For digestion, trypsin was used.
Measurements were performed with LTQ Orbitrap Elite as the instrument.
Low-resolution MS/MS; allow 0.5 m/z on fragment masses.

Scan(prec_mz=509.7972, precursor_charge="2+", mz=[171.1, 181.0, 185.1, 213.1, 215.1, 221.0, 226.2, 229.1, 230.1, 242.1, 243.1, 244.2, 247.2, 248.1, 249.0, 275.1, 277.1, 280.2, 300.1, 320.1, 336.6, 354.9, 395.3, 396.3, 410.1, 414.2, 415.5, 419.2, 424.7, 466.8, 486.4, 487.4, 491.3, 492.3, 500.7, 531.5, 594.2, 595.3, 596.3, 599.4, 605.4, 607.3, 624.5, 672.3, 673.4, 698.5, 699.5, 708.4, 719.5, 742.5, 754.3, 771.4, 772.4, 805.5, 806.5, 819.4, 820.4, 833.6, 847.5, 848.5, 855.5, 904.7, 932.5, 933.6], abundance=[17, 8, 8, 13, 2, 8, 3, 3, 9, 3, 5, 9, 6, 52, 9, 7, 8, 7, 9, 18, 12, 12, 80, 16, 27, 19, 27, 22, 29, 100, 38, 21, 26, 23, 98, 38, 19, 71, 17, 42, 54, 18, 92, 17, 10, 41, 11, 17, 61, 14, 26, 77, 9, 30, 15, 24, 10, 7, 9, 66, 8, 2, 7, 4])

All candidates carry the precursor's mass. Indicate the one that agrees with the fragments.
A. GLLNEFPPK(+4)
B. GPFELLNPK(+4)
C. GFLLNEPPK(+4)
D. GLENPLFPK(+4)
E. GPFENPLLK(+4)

D fits best.

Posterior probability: 0.99
Labelled peaks: 171.1 b2 | 230.1 y2-18 | 248.1 y2 | 300.1 b3 | 395.3 y3 | 396.3 y3 iso1 | 414.2 b4 | 491.3 y4-17 | 500.7 parent-18(2+) | 605.4 y5 | 607.3 b6-17 | 624.5 b6 | 719.5 y6 | 754.3 b7-17 | 771.4 b7 | 772.4 b7 iso1 | 848.5 y7